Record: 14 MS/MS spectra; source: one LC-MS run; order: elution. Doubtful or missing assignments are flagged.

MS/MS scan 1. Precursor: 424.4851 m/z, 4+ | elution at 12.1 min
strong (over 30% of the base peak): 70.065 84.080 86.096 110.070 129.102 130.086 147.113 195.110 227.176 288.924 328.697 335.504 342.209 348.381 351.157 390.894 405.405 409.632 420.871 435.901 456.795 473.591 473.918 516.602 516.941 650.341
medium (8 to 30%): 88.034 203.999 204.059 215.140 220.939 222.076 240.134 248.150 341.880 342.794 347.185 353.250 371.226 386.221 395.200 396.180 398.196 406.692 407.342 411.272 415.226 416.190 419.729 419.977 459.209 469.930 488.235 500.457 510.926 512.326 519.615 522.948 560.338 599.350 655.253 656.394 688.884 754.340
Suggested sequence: HKEEEEKKPGLLEK selected as M+1
Match confidence: near certain
Monoisotopic mass: 1692.9046 Da | Bond coverage: 9 of 13
Ion assignments: 70.065 [Imm-P]; 84.080 [Imm-K-NH3]; 86.096 [Imm-L/I]; 110.070 [Imm-H]; 129.102 [y1-H2O]; 130.086 [y1-NH3]; 147.113 [y1]; 248.150 [b2-H2O]; 328.697 [y6++]; 371.226 [y3-H2O]; 390.894 [y10+++]; 395.200 [b3]; 398.196 [b10+++]; 411.272 [internal KKPG]; 419.729 [precursor-H2O++++]; 419.977 [precursor-NH3++++]; 435.901 [b11+++]; 456.795 [y8++]; 473.591 [b12+++]; 516.602 [b13+++]; 516.941 [b13+++ isotope]; 519.615 [y13+++]; 656.394 [y6]

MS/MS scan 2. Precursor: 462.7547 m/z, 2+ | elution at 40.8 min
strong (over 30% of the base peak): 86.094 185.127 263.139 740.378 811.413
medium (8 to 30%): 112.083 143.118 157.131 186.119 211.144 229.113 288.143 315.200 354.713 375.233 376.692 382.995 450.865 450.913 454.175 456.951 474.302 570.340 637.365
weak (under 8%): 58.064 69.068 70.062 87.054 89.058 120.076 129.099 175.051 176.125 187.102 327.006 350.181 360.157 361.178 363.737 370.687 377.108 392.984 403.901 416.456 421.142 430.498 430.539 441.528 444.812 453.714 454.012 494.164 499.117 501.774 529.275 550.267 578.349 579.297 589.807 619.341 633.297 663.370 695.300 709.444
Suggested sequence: IACYVTVR
Match confidence: near certain
Monoisotopic mass: 923.4899 Da | Bond coverage: 5 of 7
Ion assignments: 86.094 [Imm-L/I]; 157.131 [a2]; 175.051 [internal AC]; 185.127 [b2]; 263.139 [internal YV]; 288.143 [b3]; 370.687 [y6++]; 375.233 [y3]; 474.302 [y4]; 550.267 [b5]; 633.297 [b6-H2O]; 637.365 [y5]; 740.378 [y6]; 811.413 [y7]

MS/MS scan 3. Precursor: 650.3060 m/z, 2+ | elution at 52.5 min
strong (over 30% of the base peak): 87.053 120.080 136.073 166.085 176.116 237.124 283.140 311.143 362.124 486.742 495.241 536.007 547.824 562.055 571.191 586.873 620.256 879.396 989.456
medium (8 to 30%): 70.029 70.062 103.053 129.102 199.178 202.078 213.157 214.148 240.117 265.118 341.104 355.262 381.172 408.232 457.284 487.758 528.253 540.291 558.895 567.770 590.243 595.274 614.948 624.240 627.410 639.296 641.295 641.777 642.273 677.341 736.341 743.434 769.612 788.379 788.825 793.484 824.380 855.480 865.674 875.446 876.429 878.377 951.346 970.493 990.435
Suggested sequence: unknown

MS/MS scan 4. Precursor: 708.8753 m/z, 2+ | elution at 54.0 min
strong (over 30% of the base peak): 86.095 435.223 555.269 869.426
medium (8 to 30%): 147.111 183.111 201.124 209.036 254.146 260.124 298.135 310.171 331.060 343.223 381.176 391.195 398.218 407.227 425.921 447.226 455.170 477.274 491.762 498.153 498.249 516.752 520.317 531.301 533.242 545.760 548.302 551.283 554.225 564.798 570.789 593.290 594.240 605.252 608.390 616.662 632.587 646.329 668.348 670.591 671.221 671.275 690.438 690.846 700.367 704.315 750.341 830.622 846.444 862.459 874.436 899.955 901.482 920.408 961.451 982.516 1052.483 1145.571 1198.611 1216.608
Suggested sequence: LSAYLNSLGTSYK
Match confidence: near certain
Monoisotopic mass: 1415.7296 Da | Bond coverage: 9 of 12
Ion assignments: 86.095 [Imm-L/I]; 147.111 [y1]; 183.111 [b2-H2O]; 201.124 [b2]; 254.146 [b3-H2O]; 310.171 [y2]; 391.195 [internal YLN]; 407.227 [a4]; 435.223 [b4]; 491.762 [y9++]; 498.249 [y4]; 548.302 [b5]; 555.269 [y5]; 668.348 [y6]; 862.459 [b8]; 869.426 [y8]; 901.482 [b9-H2O]; 982.516 [y9]; 1145.571 [y10]; 1198.611 [y11-H2O]; 1216.608 [y11]

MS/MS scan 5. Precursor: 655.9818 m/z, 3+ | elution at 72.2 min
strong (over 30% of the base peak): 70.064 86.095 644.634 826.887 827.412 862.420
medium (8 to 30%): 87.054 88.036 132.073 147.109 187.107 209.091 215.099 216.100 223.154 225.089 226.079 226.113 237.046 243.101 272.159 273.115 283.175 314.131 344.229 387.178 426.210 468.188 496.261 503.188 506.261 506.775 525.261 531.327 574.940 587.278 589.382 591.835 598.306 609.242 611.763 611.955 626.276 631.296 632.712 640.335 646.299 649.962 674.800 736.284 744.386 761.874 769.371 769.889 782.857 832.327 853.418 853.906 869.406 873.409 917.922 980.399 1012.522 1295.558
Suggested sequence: unidentified

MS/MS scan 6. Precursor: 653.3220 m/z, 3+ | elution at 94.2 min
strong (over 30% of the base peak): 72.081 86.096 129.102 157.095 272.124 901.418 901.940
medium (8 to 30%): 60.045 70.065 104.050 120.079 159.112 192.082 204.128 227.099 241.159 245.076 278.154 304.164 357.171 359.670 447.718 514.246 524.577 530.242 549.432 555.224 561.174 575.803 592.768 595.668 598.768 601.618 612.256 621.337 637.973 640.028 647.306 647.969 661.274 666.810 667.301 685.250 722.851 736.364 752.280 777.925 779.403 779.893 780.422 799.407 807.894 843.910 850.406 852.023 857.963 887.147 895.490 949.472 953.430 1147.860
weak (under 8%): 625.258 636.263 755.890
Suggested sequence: no peptide assigned

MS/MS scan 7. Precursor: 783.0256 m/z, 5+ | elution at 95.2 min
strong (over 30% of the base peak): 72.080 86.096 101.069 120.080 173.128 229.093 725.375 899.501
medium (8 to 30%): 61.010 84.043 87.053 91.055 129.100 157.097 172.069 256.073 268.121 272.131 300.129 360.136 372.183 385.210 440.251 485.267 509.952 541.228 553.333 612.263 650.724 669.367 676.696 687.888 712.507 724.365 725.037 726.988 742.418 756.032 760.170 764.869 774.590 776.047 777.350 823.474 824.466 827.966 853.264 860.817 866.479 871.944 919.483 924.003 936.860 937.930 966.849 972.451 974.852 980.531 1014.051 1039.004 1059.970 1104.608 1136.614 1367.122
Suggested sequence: TVGNIVTGDDLQTQVIIQHQALPC(+57.02)LLN(+0.98)LLNTNHKK selected as M+1
Match confidence: long shot
Close rivals: TVGNIVTGDDLQTQVIIQHQALPC(+57.02)LLNLLNTNHKK selected as M+2, long shot; TVGNIVTGDDLQTQVIIQHQALPC(+57.02)LLNLLN(+0.98)TNHKK selected as M+1, long shot
Deamidation and a 13C precursor both add about 1 Da.
Ion assignments under the best match: 72.080 [Imm-V]; 84.043 [Imm-Q-NH3]; 86.096 [Imm-L/I]; 87.053 [Imm-N]; 101.069 [Imm-Q]; 129.100 [y1-H2O]; 173.128 [a2]; 372.183 [b4]; 485.267 [b5]; 724.365 [y6-NH3]; 725.375 [b8-NH3]; 866.479 [y15-H2O++]; 972.451 [b10]

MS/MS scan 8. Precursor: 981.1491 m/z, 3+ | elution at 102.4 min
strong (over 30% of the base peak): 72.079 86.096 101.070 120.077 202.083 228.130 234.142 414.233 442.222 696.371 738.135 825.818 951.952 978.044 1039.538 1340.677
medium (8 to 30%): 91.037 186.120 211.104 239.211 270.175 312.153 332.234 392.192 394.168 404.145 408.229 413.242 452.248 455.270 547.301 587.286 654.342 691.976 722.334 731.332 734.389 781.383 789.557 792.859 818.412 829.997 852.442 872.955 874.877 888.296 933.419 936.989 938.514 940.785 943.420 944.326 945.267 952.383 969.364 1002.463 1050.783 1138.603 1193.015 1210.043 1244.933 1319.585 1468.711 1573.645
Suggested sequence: GLN(+0.98)GVPDVVEC(+57.02)SFVQSNVTELPFFASK
Match confidence: toss-up
Close rivals: GLNGVPDVVEC(+57.02)SFVQSN(+0.98)VTELPFFASK, toss-up
The peaks do not settle the modification site.
Ion assignments under the best match: 72.079 [Imm-V]; 86.096 [Imm-L/I]; 101.070 [Imm-Q]; 120.077 [Imm-F]; 234.142 [y2]; 312.153 [internal VPD]; 392.192 [internal PFF]; 414.233 [a5]; 442.222 [b5]; 452.248 [y4]; 696.371 [y6]; 734.389 [y13++]; 852.442 [b9]; 938.514 [y8]; 1039.538 [y9]; 1138.603 [y10]

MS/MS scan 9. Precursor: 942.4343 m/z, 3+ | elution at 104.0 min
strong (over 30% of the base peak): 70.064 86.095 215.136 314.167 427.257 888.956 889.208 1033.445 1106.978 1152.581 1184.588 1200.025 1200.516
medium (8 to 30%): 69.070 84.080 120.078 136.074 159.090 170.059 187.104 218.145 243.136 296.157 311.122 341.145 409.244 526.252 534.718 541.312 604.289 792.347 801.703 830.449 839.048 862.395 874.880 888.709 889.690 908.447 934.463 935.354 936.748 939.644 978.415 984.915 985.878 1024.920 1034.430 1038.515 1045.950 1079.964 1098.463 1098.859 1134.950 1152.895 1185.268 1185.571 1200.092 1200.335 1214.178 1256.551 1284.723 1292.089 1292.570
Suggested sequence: EIALWFPEGTVNWQSNAHPWIYE and a potassium ion in place of a proton (+37.956 Da), position not fixed by the fragments
Match confidence: toss-up
Ion assignments: 70.064 [Imm-P]; 86.095 [Imm-L/I]; 136.074 [Imm-Y]; 159.090 [Imm-W]; 215.136 [a2]; 243.136 [b2]; 296.157 [b3-H2O]; 311.122 [y2]; 314.167 [b3]; 409.244 [b4-H2O]; 427.257 [b4]; 936.748 [precursor-NH3+++]; 984.915 [y16++]; 1024.920 [y17-NH3++]; 1033.445 [y17++]; 1098.463 [y18-NH3++]; 1106.978 [y18++]; 1200.025 [y19++]; 1200.516 [y19++ isotope]; 1256.551 [y20++]; 1292.089 [y21++]

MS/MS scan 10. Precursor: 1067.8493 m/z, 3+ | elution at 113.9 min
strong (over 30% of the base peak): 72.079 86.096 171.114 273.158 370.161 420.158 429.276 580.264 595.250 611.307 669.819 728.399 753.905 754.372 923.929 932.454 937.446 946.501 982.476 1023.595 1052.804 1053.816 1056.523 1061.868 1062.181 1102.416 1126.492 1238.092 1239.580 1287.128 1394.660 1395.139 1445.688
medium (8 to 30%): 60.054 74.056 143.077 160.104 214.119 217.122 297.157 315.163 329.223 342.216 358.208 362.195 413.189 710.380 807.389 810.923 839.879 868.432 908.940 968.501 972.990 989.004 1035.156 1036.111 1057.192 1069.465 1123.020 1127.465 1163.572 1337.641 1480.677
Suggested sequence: VAAATGGTVQTSVNNIIDEVLGTC(+57.02)EVFEER, carrying a sodium ion in place of a proton (+21.982 Da) at an undetermined site
Match confidence: toss-up
Ion assignments: 72.079 [Imm-V]; 86.096 [Imm-L/I]; 171.114 [b2]; 214.119 [internal AAA]; 580.264 [y4]; 611.307 [b8-H2O]; 669.819 [y11++]; 710.380 [b9-H2O]; 728.399 [b9]; 1062.181 [precursor-NH3+++]; 1069.465 [y8]; 1123.020 [y19++]; 1126.492 [y9]; 1239.580 [y10]; 1287.128 [y22++]; 1337.641 [y23++]; 1394.660 [y25++]; 1480.677 [y27++]

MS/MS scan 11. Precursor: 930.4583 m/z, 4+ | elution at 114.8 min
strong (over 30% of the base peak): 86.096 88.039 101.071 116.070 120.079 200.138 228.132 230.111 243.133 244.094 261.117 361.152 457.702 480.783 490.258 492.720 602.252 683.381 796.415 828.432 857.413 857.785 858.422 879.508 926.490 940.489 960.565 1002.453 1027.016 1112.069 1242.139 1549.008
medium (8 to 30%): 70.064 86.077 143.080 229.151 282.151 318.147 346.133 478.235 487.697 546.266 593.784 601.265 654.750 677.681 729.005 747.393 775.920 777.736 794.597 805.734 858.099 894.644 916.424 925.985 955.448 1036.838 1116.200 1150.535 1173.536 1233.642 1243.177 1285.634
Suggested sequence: NIQTCLEEAFSPYGISDWNSVFWAPHPGGAAIIK
Match confidence: very likely
Monoisotopic mass: 3717.7926 Da | Bond coverage: 9 of 33
Ion assignments: 70.064 [Imm-P]; 86.096 [Imm-L/I]; 88.039 [Imm-D]; 101.071 [Imm-Q]; 120.079 [Imm-F]; 200.138 [a2]; 228.132 [b2]; 318.147 [internal TCL]; 480.783 [y10++]; 775.920 [y15++]; 828.432 [y23+++]; 925.985 [y17++]; 926.490 [y17++ isotope]; 960.565 [y10]; 1002.453 [b9]; 1027.016 [y19++]; 1112.069 [y21++]; 1242.139 [y23++]; 1285.634 [y24++]

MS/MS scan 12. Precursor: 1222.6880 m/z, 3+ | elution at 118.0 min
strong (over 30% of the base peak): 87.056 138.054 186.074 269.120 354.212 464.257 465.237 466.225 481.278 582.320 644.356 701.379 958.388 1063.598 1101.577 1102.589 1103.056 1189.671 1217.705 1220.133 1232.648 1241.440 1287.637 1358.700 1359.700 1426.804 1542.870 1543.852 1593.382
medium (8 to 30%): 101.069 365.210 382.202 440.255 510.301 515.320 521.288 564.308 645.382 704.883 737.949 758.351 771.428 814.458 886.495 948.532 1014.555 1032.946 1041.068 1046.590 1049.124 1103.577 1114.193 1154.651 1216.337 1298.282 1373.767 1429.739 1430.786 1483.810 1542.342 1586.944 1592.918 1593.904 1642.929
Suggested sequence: GPNLVTPQILKPDVIGPGVNILAAWSEAIGPTGLEK selected as M+1
Match confidence: likely
Close rivals: GPNLVTPQILKPDVIGPGVN(+0.98)ILAAWSEAIGPTGLEK, long shot
Deamidation and a 13C precursor both add about 1 Da.
Ion assignments under the best match: 101.069 [Imm-Q]; 269.120 [b3]; 354.212 [a4]; 382.202 [b4]; 464.257 [b5-NH3]; 481.278 [b5]; 564.308 [b6-H2O]; 582.320 [b6]; 644.356 [y6]; 701.379 [y7]; 814.458 [y8]; 948.532 [b19++]; 1014.555 [y10]; 1101.577 [y11]; 1102.589 [y11 isotope]; 1189.671 [b24++]; 1216.337 [precursor-H2O+++]; 1287.637 [y12]; 1358.700 [y13]; 1359.700 [y13 isotope]; 1373.767 [b13]; 1429.739 [y14]; 1542.342 [y30++]; 1642.929 [b16]

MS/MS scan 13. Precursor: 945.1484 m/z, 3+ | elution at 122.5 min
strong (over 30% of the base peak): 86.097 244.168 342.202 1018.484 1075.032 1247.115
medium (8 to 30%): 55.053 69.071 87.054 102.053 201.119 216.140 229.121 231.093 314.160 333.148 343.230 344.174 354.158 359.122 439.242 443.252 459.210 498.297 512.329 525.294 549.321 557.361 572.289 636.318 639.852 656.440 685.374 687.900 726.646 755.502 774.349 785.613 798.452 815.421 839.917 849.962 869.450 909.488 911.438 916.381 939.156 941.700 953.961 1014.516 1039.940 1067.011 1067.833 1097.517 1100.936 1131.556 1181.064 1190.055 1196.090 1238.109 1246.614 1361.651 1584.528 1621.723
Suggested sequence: LDITELLEDLDAEEDENVVVTLVPK plus a sodium ion in place of a proton (+21.982 Da), site not determined
Match confidence: very likely
Ion assignments: 86.097 [Imm-L/I]; 87.054 [Imm-N]; 102.053 [Imm-E]; 201.119 [a2]; 229.121 [b2]; 244.168 [y2]; 342.202 [b3]; 343.230 [y3]; 443.252 [b4]; 459.210 [internal DITE]; 549.321 [y10++]; 557.361 [y5]; 572.289 [b5]; 656.440 [y6]; 685.374 [b6]; 755.502 [y7]; 798.452 [b7]; 839.917 [y15++]; 909.488 [b8-H2O]; 939.156 [precursor-H2O+++]; 953.961 [y17++]; 1018.484 [y18++]; 1075.032 [y19++]; 1131.556 [y20++]; 1196.090 [y21++]; 1238.109 [y22-NH3++]; 1246.614 [y22++]; 1247.115 [y22++ isotope]; 1621.723 [b14]

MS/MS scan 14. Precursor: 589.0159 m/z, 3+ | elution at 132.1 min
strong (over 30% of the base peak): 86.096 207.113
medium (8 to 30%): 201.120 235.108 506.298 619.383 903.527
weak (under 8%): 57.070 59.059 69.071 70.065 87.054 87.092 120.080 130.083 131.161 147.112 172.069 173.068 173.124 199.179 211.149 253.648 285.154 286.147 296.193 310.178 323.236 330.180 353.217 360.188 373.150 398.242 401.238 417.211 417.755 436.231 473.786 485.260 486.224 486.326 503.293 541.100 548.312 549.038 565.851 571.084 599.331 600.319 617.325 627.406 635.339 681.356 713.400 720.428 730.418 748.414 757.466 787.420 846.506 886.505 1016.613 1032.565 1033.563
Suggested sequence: SFSLLSLIGS(+27.99)ILPVYK
Match confidence: very likely
Monoisotopic mass: 1764.0073 Da | Bond coverage: 9 of 15
Ion assignments: 70.065 [Imm-P]; 86.096 [Imm-L/I]; 120.080 [Imm-F]; 147.112 [y1]; 207.113 [a2]; 235.108 [b2]; 253.648 [y4++]; 310.178 [y2]; 401.238 [internal SLLS]; 417.211 [b4-H2O]; 506.298 [y4]; 548.312 [b5]; 565.851 [y10++]; 617.325 [b6-H2O]; 619.383 [y5]; 635.339 [b6]; 720.428 [a7]; 730.418 [b7-H2O]; 748.414 [b7]; 886.505 [y8-H2O]; 1033.563 [b10]

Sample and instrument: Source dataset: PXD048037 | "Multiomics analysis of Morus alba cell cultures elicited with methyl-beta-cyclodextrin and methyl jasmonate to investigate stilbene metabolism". Sample species: Morus alba. Digestion was done with trypsin. Spectra from 6550 iFunnel Q-TOF LC/MS, fragmentation method CID.